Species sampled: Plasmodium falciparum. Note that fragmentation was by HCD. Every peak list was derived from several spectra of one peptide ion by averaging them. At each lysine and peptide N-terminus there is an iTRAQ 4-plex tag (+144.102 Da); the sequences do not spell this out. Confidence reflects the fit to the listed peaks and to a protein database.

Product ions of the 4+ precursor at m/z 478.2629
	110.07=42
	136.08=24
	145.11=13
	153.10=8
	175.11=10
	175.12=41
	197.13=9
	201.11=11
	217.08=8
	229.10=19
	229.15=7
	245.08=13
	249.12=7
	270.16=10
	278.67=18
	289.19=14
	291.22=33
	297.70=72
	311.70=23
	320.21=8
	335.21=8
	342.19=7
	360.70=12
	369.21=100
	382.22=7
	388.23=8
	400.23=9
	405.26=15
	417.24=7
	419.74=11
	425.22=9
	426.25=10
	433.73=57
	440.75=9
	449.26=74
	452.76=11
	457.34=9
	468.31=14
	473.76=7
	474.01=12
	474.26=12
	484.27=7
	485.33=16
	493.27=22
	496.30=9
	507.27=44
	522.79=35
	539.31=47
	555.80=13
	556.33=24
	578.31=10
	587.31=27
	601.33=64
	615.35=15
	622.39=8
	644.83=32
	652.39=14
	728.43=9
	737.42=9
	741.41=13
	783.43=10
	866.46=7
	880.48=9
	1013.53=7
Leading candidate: RLAHDEFPMLPQRR
Estimated confidence: 0.99
Alternatives: none
Formula: C81[13C]3H136N27[15N]O21S; Bond coverage: 9 of 13; Residues whose order the peaks leave open: R1-A3, P11-R13
Fragment ions: 175.12 y1 +R | 556.33 y4 +PQR | 278.67 y4^2 | 335.21 y5^2 +L | 449.26 y7^2 +PM | 522.79 y8^2 +F | 587.31 y9^2 +E | 644.83 y10^2 +D | 485.33 b3 +RLA | 622.39 b4 +H | 311.70 b4^2 | 737.42 b5 +D | 369.21 b5^2 | 866.46 b6 +E | 433.73 b6^2 | 1013.53 b7 +F | 507.27 b7^2 | 555.80 b8^2 +P | 539.31 y4-17 | 270.16 y4-17^2 | 652.39 y5-17 | 783.43 y6-17 | 880.48 y7-17 | 440.75 y7-17^2 | 578.31 y9-18^2 | 468.31 b3-17 | 360.70 b5-17^2 | 425.22 b6-17^2 | 457.34 a3 | 473.76 precursor-18^4 | 474.01 precursor-17^4 | 201.11 int. PM-28 | 217.08 int. DE-28 | 229.10 int. PM | 245.08 int. DE | 342.19 int. PML | 382.22 int. PQR | 110.07 imm. H | 145.11 cleaved tag | 474.26 precursor-17^4 13C